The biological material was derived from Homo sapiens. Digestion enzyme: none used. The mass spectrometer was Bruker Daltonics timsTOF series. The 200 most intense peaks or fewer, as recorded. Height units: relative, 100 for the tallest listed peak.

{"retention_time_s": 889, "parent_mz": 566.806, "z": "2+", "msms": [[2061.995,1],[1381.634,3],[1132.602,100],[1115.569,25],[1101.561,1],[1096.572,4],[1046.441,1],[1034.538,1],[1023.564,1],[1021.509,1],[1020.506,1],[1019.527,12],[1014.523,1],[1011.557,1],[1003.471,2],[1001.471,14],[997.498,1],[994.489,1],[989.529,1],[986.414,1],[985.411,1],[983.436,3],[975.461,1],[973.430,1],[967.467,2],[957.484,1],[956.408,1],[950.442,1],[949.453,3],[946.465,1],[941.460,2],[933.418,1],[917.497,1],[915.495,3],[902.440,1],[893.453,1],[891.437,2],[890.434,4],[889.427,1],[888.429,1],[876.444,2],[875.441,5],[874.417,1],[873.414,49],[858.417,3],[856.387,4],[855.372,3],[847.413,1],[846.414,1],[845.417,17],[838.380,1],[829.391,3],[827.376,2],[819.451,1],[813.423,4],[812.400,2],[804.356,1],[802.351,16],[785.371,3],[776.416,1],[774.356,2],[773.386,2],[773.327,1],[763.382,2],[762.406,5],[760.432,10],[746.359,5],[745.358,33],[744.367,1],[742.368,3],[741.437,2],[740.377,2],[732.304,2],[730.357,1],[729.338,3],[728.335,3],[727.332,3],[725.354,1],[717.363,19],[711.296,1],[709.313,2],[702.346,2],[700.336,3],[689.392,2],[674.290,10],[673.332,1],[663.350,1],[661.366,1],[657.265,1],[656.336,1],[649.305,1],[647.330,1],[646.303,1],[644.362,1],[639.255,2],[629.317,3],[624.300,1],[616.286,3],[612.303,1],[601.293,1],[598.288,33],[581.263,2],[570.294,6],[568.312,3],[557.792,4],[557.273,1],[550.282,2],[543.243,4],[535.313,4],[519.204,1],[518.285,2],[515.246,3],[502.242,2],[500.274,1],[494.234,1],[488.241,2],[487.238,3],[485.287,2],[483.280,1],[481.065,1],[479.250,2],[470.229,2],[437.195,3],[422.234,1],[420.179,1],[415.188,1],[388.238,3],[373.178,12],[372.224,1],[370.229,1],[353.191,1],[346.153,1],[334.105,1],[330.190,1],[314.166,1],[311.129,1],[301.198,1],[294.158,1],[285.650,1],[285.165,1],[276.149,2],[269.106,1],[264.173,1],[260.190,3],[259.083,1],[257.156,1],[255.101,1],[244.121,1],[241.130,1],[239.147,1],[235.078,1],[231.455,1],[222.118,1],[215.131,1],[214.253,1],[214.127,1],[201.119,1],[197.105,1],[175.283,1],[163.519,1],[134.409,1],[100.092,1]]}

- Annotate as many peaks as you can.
    260.190 y2 +KL
  388.238 y3 +Q
  535.313 y4 +F
  663.350 y5 +Q
  760.432 y6 +P
  875.441 y7 +D
  373.178 b3 +TRD
  470.229 b4 +P
  598.288 b5 +Q
  745.358 b6 +F
  873.414 b7 +Q
  437.195 b7^2
  1001.471 b8 +K
  518.285 y4-NH3
  858.417 y7-NH3
  1014.523 y8-NH3
  241.130 b2-NH3
  581.263 b5-NH3
  727.332 b6-H2O
  855.372 b7-H2O
  856.387 b7-NH3
  570.294 a5
  717.363 a6
  845.417 a7
  557.792 precursor-H2O^2
  1132.602 precursor
  728.335 b6-H2O iso1
  746.359 b6 iso1
  846.414 a7 iso1
  874.417 b7 iso1
  876.444 y7 iso1

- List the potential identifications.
  TRDPQFQKL [0.99]

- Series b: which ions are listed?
  b3, b4, b5, b6, b7 and b8.

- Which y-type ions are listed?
  y2, y3, y4, y5, y6 and y7.

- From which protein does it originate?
  Glucose-6-phosphate isomerase (GPI, P06744), residues 5 to 13.

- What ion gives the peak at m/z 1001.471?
  Peak at m/z 1001.471, assigned b8: the first 8 residues (TRDPQFQK), charge 1+.